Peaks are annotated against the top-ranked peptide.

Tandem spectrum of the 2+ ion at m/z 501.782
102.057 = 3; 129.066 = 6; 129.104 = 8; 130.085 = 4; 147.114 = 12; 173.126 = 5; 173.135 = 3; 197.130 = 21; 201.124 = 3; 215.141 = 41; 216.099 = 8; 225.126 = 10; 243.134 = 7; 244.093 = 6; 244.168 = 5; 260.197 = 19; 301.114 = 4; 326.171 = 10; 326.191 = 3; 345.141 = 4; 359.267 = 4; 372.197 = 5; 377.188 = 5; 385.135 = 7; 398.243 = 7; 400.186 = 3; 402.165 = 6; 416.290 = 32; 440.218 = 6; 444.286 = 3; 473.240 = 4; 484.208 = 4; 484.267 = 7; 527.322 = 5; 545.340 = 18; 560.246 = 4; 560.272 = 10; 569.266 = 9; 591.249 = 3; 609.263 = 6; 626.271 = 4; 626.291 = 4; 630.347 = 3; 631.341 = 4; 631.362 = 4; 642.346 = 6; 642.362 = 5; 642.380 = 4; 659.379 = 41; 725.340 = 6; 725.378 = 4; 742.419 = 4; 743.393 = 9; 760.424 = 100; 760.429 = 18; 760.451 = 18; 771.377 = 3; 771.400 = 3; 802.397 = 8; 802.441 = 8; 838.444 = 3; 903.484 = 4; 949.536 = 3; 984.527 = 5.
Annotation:
147.114  y1 +K
260.197  y2 +L
359.267  y3 +V
416.290  y4 +G
545.340  y5 +E
659.379  y6 +N
760.424  y7 +T
243.134  b2 +EI
129.104  y1-H2O
130.085  y1-NH3
527.322  y5-H2O
642.346  y6-NH3
742.419  y7-H2O
743.393  y7-NH3
372.197  y7-NH3 2+
225.126  b2-H2O
326.171  b3-H2O
440.218  b4-H2O
569.266  b5-H2O
626.271  b6-H2O
725.340  b7-H2O
838.444  b8-H2O
102.057  a1
215.141  a2
216.099  TN internal
244.093  NE internal
301.114  NEG internal
345.141  TNE internal
400.186  NEGV internal
402.165  TNEG internal
Peptide candidates:
#1 EITNEGVLK [almost certain, 99%]
Share of listed intensity explained: 66% | Measured neutral mass: 1001.549 Da

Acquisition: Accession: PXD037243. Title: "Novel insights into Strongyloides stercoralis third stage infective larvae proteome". Taxon: Strongyloides stercoralis. 10,000 iL3 lysed in RapiGest/TEAB with sonication; reduced (TCEP), alkylated (iodoacetamide), trypsin-digested, C18 cleanup. Micro-LC (Halo C18) and nano-LC (PepMap C18) with TripleTOF 5600+ DDA; searched with ProteinPilot/Mascot against S. stercoralis UniProt. Experimental condition: material: infective third-stage larvae (iL3); time: 3 days agar plate culture; extract: RapiGest SF in TEAB lysate, tryptic digest. Digestion was done with trypsin. Data were collected on TripleTOF 5600.